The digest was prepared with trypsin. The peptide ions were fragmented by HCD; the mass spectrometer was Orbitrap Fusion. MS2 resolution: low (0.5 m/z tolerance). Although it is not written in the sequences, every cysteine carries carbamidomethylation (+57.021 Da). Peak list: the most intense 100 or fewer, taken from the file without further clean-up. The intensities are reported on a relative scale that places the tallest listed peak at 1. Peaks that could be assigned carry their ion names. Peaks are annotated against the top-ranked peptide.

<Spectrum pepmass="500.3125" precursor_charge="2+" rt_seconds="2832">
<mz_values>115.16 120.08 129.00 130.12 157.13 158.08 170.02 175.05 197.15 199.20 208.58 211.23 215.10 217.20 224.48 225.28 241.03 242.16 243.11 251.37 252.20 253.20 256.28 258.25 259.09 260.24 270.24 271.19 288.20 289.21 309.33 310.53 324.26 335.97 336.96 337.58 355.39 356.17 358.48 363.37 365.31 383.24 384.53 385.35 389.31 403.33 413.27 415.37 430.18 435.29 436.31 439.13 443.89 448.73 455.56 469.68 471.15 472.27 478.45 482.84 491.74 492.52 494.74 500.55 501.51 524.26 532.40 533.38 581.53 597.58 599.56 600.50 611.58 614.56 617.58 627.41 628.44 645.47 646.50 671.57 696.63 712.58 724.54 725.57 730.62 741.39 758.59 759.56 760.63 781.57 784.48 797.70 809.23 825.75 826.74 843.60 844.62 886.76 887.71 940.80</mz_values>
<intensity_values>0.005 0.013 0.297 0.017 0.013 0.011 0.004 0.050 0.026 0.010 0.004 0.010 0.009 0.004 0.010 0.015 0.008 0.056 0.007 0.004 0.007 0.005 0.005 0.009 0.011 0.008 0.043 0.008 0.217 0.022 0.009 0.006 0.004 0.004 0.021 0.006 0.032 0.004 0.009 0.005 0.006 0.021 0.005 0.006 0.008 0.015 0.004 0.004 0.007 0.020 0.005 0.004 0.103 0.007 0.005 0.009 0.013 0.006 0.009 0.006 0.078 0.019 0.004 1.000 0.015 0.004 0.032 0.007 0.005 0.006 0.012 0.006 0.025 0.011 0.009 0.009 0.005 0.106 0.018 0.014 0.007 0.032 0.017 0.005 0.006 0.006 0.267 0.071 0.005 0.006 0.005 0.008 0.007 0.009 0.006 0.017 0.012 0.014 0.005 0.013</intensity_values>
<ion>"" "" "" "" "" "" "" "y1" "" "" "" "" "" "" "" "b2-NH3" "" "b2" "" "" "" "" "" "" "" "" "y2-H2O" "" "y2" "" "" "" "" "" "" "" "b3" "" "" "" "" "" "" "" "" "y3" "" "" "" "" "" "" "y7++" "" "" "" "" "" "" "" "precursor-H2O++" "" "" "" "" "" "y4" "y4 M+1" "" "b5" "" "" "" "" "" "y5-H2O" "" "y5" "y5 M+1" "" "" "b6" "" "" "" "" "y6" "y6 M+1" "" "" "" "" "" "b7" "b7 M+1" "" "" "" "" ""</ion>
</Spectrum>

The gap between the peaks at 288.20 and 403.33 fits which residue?
The gap equals 115.13 and corresponds to aspartate (D), which has a residue mass of 115.03.

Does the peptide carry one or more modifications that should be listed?
No modifications to list.

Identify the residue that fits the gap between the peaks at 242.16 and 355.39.
Gap 113.23: leucine or isoleucine (L/I), residue mass 113.08.

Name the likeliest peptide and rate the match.
IKLLEDIR
Certainty: 99%

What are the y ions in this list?
y1, y2, y3, y4, y5, y6 and y7.